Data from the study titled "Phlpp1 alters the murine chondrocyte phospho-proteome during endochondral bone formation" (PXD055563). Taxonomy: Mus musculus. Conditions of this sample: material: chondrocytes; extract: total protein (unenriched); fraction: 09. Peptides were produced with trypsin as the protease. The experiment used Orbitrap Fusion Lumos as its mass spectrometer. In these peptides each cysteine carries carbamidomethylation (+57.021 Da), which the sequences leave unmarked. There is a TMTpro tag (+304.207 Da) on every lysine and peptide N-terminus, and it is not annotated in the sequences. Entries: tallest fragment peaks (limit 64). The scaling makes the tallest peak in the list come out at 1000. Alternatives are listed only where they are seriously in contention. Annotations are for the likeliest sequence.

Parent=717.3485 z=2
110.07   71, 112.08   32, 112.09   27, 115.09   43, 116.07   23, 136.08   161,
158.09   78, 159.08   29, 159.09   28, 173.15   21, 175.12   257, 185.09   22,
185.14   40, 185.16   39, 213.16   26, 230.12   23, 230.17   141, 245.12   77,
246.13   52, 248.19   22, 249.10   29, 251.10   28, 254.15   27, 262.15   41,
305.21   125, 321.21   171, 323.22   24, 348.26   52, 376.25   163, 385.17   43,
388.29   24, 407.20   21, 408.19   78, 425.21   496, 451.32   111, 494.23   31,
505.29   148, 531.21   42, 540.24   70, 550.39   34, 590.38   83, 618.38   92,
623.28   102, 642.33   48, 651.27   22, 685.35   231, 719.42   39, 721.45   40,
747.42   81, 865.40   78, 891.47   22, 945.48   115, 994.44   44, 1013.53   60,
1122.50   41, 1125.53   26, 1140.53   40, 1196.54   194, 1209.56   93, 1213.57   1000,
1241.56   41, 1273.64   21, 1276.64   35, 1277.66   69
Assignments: y1 +R (175.12) | y2 +S (262.15) | y3 +Y (425.21) | y4 +D (540.24) | b1 +A (376.25) | b2 +E (505.29) | b3 +I (618.38) | b4 +E (747.42) | y1-NH3 (158.09) | y2-NH3 (245.12) | y3-H2O (407.20) | y3-NH3 (408.19) | y5-CH4SO (623.28) | y7-CH4SO (865.40) | y8-CH4SO (994.44) | b6-CH4SO (945.48) | b8-H2O (1241.56) | a1 (348.26) | a3 (590.38) | a4 (719.42) | precursor-CH4SO++ (685.35) | immonium R-NH3 (112.09) | immonium Y (136.08) | tag ion (305.21)
Leading candidate: AEIEM(+15.99)DYSR - 0.99
Molecular formula: C54[13C]7H97N13[15N]2O22S
Precursor mass error: -0.3 ppm
Matched intensity: 48%
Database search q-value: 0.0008
Organism: Mus musculus
Stretches of unproven order: none